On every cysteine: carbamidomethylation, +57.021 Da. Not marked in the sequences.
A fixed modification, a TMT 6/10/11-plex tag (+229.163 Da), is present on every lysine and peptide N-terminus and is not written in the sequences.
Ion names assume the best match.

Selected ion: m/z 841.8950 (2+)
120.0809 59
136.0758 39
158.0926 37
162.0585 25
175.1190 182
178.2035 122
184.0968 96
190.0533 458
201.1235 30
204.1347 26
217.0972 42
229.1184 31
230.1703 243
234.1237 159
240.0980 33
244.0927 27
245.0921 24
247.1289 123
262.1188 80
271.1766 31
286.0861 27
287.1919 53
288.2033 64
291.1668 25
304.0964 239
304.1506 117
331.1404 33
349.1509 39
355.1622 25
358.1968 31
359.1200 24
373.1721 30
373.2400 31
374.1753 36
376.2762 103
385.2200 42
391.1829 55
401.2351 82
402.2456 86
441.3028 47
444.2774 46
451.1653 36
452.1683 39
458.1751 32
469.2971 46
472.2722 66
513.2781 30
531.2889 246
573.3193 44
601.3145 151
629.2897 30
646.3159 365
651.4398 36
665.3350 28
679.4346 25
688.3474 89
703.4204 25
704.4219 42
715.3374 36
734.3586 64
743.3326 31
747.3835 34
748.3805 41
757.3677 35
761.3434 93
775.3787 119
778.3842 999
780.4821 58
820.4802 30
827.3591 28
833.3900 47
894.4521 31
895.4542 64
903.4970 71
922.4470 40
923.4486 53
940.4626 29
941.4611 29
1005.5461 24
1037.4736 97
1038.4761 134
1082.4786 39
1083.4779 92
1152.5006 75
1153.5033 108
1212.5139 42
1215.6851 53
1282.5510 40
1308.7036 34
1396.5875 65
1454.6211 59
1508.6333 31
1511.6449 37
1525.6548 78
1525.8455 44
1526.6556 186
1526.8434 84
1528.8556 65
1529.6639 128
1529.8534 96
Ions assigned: 175.1190 = y(1); 288.2033 = y(2); 402.2456 = y(3); 531.2889 = y(4); 646.3159 = y(5); 761.3434 = y(6); 1082.4786 = y(9); 1282.5510 = y(11); 1396.5875 = y(12); 287.1919 = b(1); 401.2351 = b(2); 472.2722 = b(3); 601.3145 = b(4); 688.3474 = b(5); 775.3787 = b(6); 922.4470 = b(7); 1037.4736 = b(8); 1152.5006 = b(9); 158.0926 = y(1)-NH3; 271.1766 = y(2)-NH3; 385.2200 = y(3)-NH3; 513.2781 = y(4)-H2O; 629.2897 = y(5)-NH3; 743.3326 = y(6)-H2O; 757.3677 = b(6)-H2O; 373.2400 = a(2); 444.2774 = a(3); 573.3193 = a(4); 747.3835 = a(6); 894.4521 = a(7); 359.1200 = int DEN; 120.0809 = imm F; 230.1703 = cleaved tag
ID: GNAESSFN(deam)DENLR
Assignment confidence: secure, 99%
Also possible: none
Theoretical neutral mass: 1681.7746 Da
Mass error: +0.5 ppm
Explained intensity: 34%
Bonds covered: 12 of 12
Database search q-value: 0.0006

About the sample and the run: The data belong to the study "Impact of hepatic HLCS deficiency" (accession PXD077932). The origin of the sample is Mus musculus. Sample conditions: run type: fraction series; material: liver; genotype: Hlcs floxed; time: 24 h fasted; tmt mix: eGFP-injected control and iCre-injected Hlcs liver knockout; fraction: 15. The protease here was trypsin. The peptide ions were fragmented by HCD; the mass spectrometer was Orbitrap Fusion Lumos.